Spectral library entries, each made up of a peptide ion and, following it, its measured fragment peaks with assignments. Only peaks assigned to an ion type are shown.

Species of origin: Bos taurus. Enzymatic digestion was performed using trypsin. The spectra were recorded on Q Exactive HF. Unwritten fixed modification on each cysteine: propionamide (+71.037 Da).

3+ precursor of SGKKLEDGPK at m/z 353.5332
```
129.102   100 [y_1-H2O]
84.081   92 [imm K-NH3]
86.097   68 [imm L/I]
147.113   32 [y_1]
84.045   25 [imm E-H2O]
74.061   22 [y_1²⁺]
130.087   20 [y_1-NH3]
102.056   19 [imm E]
301.186   17 [y_3]
486.283   16 [y_9²⁺]
145.061   10 [b_2]
658.339   8 [y_6]
786.426   8 [y_7]
```
Estimated probability: 99%

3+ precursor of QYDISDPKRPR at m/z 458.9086
```
327.214   100 [y_5²⁺]
542.302   23 [y_9²⁺]
428.242   21 [y_7²⁺]
452.906   19 [precursor-H2O³⁺]
201.123   16 [int. IS]
175.119   16 [y_1]
136.076   16 [imm Y]
484.783   11 [y_8²⁺]
101.071   9 [a_1]
318.701   8 [y_5-NH3²⁺]
173.130   6 [int. IS-CO]
384.730   6 [y_6²⁺]
533.795   5 [y_9-NH3²⁺]
623.826   5 [y_10²⁺]
158.092   5 [y_1-NH3]
```
Estimated probability: 99%